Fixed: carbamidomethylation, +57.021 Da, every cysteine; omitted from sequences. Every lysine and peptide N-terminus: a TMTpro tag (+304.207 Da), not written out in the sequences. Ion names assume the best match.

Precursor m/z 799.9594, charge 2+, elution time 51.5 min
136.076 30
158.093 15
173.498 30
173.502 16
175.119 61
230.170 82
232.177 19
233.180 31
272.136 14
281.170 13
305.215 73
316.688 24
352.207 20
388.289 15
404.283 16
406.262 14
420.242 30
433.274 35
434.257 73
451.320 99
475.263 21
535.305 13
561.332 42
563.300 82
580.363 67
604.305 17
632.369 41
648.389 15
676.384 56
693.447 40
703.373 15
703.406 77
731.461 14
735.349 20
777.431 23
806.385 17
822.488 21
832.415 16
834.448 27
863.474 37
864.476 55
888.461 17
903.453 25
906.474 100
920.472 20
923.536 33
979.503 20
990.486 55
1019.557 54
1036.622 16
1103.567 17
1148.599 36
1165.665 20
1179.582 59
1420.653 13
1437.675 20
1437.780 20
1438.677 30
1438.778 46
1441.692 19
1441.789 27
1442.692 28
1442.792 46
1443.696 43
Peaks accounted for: 305.22 is tag ion, 406.26 is a1, 434.26 is b1, 451.32 is y1, 535.31 is a2, 563.30 is b2, 580.36 is y2, 648.39 is a3, 676.38 is b3, 693.45 is y3, 777.43 is b4, 822.49 is y4, 888.46 is b5-H2O, 906.47 is b5, 923.54 is y5, 1019.56 is b6, 1036.62 is y6, 1148.60 is b7, 1165.67 is y7
Candidate: EELTEIEK, 99%
Elemental formula: C58[13C]14H121N11[15N]4O24 | Theoretical neutral mass: 1597.9060 Da | Share of listed intensity explained: 39% | Backbone bonds with an ion: 7 of 7 | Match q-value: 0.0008 | From protein: Gamma-tubulin complex component (Tubgcp5, A6KD27) | Precursor neutral mass: 1597.904 Da

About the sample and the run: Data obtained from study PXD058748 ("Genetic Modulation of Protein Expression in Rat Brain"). Sample origin: Rattus norvegicus. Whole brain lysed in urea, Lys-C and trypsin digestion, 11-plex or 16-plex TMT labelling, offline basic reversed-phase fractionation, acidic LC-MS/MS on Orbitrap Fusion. Sample conditions: material: whole brain. Digested with trypsin. Spectra were acquired by HCD fragmentation; the instrument was Orbitrap Fusion.